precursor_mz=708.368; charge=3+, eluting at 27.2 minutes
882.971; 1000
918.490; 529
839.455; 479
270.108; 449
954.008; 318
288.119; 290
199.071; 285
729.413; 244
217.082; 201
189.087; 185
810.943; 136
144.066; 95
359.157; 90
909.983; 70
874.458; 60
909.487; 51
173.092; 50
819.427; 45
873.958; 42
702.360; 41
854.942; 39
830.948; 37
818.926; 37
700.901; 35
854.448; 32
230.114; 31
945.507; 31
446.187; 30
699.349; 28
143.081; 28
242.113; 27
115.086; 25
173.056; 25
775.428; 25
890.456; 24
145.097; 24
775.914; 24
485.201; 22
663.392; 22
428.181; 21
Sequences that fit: {"DTAASGYGTQNIRLSRDAVK": 0.90}
PTMs: none | Calculated mass: 2122.0767 Da | Share of listed intensity explained: 91% | Bond coverage: 7 of 19 | Source protein: Nitric oxide synthase-interacting protein (NOSIP, Q9Y314) | Protein positions: 22-41 | Organism: Homo sapiens | Neutral mass: 2122.082 Da | Stretches of unproven order: D1-T2, T9-K20
Identified fragments: y12++ 700.901, y13++ 729.413, y14++ 810.943, y15++ 839.455, y16++ 882.971, y17++ 918.490, y18++ 954.008, b2 217.082, b3 288.119, b4 359.157, b5 446.187, y15-NH3++ 830.948, y16-H2O++ 873.958, y16-NH3++ 874.458, y17-H2O++ 909.487, y17-NH3++ 909.983, b2-H2O 199.071, b3-H2O 270.108, b5-H2O 428.181, b6-H2O 485.201, a2 189.087, precursor-H2O+++ 702.360, int(AA-CO) 115.086, int(AA) 143.081, int(TA-CO) 145.097, int(TA) 173.092, int(TQ) 230.114

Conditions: Species sampled: Homo sapiens. Enzyme: trypsin. Fragmented by HCD.